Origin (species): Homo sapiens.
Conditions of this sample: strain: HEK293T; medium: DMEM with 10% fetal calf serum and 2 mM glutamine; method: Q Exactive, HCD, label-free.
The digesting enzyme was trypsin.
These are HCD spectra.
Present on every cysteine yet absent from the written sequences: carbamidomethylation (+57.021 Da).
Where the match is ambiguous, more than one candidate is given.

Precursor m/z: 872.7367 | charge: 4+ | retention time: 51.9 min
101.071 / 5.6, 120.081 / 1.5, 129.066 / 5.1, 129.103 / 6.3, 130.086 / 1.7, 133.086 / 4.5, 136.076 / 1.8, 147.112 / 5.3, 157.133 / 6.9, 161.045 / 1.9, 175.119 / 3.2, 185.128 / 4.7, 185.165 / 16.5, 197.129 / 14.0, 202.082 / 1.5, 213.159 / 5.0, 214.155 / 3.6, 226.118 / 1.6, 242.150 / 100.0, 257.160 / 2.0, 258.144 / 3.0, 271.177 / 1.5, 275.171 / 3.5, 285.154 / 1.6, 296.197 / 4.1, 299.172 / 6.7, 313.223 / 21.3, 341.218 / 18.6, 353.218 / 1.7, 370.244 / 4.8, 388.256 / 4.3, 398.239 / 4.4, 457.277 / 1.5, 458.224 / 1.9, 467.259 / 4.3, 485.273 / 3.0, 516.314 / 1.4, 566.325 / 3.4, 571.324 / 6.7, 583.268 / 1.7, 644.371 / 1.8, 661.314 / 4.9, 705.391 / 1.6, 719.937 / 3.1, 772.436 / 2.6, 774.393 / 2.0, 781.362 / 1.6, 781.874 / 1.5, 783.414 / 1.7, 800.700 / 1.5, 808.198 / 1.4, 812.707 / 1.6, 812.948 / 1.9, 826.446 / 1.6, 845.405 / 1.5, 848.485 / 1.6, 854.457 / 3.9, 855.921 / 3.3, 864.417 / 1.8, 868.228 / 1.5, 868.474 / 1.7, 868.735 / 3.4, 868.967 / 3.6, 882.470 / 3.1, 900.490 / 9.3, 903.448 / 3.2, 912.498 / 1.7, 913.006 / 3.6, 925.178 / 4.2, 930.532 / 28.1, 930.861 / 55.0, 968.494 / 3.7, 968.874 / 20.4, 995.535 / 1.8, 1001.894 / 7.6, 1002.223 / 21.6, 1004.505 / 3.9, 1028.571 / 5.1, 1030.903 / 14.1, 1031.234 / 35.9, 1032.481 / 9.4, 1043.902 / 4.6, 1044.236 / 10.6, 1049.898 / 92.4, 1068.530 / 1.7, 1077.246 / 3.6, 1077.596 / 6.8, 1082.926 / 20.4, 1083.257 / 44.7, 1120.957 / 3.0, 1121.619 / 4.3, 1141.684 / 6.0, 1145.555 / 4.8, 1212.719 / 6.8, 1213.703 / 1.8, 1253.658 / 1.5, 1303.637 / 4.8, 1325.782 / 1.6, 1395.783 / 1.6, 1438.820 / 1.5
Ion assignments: 147.11 is y1 +K; 275.17 is y2 +Q; 388.26 is y3 +L; 516.31 is y4 +Q; 644.37 is y5 +Q; 772.44 is y6 +Q; 900.49 is y7 +Q; 1028.57 is y8 +K; 1141.68 is y9 +L; 1212.72 is y10 +A; 1325.78 is y11 +L; 719.94 is y12^2 +L; 848.49 is y14^2 +QE; 930.53 is y23^3; 968.87 is y24^3 +D; 1001.89 is y25^3 +V; 1030.90 is y26^3 +S; 1049.90 is y27^3 +G; 1082.93 is y28^3 +V; 129.07 is b2 +GA; 242.15 is b3 +L; 341.22 is b4 +V; 398.24 is b5 +G; 485.27 is b6 +S; 129.10 is y1-H2O; 130.09 is y1-NH3; 257.16 is y2-H2O; 258.14 is y2-NH3; 370.24 is y3-H2O; 467.26 is b6-H2O; 566.33 is b7-H2O; 101.07 is a2; 214.16 is a3; 313.22 is a4; 457.28 is a6; 868.23 is parent-H2O^4; 868.47 is parent-NH3^4; 157.13 is internal AL-CO; 185.13 is internal AL; 185.17 is internal LV-CO; 213.16 is internal LV; 930.86 is y23^3 isotope; 1002.22 is y25^3 isotope; 1031.23 is y26^3 isotope; 1083.26 is y28^3 isotope
Proposed sequence: GALVGSVDPTLREQQLQQELLALKQQQQLQK
Confidence: 99%
Alternative assignments: n/a
PTMs: none
Share of listed intensity explained: 77%
Bond coverage: 20 of 30
From protein: Histone deacetylase 5 (HDAC5, Q9UQL6)
Position in protein: 61-91